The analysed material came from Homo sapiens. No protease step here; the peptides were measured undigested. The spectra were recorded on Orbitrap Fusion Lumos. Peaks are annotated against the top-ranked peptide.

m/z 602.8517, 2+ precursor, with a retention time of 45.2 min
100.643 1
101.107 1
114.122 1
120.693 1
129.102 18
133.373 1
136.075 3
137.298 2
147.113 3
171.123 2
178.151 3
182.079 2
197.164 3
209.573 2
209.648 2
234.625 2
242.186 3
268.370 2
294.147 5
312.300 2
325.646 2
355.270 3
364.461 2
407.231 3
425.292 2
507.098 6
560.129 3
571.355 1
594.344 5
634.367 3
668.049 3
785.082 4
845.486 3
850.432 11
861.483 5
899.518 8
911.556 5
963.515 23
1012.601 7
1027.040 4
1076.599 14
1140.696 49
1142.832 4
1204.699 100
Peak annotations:
m/z 147.113: y1 +K
m/z 294.147: y2 +M(ox)
m/z 407.231: y3 +L
m/z 850.432: y7
m/z 963.515: y8 +L
m/z 1076.599: y9 +L
m/z 242.186: b2 +KL
m/z 355.270: b3 +L
m/z 911.556: b8
m/z 129.102: y1-18
m/z 899.518: y8-64
m/z 1012.601: y9-64
m/z 101.107: a1
m/z 594.344: prec-17^2
m/z 1204.699: prec
Proposed peptide: KLLTDVQLM(ox)K
Chance of being right: 99%
Modifications: oxidation on M9 | Monoisotopic mass: 1203.6897 Da | Bonds covered: 6 of 9 | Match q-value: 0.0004 | From protein: Heat shock factor protein 1 (HSF1, Q00613) | Location: 139-148 | Organism: Homo sapiens | Observed mass: 1203.689 Da | Order not fixed by the main ion series: T4-Q7